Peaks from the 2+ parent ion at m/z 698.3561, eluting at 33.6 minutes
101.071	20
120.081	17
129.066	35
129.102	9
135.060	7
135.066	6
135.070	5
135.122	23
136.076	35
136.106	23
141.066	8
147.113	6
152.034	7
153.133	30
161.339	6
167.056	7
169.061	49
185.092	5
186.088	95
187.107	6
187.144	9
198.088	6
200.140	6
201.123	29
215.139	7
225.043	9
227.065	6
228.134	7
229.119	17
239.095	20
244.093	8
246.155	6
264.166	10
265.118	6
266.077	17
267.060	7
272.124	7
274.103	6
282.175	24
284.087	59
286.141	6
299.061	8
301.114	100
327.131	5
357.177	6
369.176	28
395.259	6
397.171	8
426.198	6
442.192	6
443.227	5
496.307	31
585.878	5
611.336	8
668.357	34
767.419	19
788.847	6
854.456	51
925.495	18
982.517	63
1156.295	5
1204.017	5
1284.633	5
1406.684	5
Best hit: GQDLGASVGDTIEK(+6.02)
ID confidence: near certain, 99%
Mods: a heavy SILAC label on K14
Formula: C51[13C]6H96N16O24
Bonds covered: 12 of 13
Protein: Purine nucleoside phosphorylase (Pnp2, Q9D8C9)
Location: 5-18
Organism: Mus musculus
Measured neutral mass: 1394.698 Da
Order not fixed by the main ion series: G1-Q2
Peaks accounted for: [(101.07, "immonium Q"), (129.07, "GA internal"), (135.12, "y1-H2O+"), (136.11, "y1-NH3+"), (153.13, "y1+"), (169.06, "b2-NH3+"), (186.09, "b2+"), (187.11, "SV internal"), (187.14, "TI-CO internal"), (201.12, "DL-CO internal"), (215.14, "TI internal"), (229.12, "DL internal"), (244.09, "QD internal"), (264.17, "y2-H2O+"), (272.12, "VGD internal"), (274.10, "GDT internal"), (282.18, "y2+"), (284.09, "b3-NH3+"), (286.14, "DLG internal"), (301.11, "b3+"), (357.18, "QDL internal"), (395.26, "y3+"), (397.17, "b4-NH3+"), (496.31, "y4+"), (611.34, "y5+"), (668.36, "y6+"), (767.42, "y7+"), (854.46, "y8+"), (925.50, "y9+"), (982.52, "y10+")]

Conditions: The sample was prepared from Mus musculus. Sample conditions: treatment: germ-free. Enzyme used for proteolysis: trypsin. Ion dissociation was performed by HCD.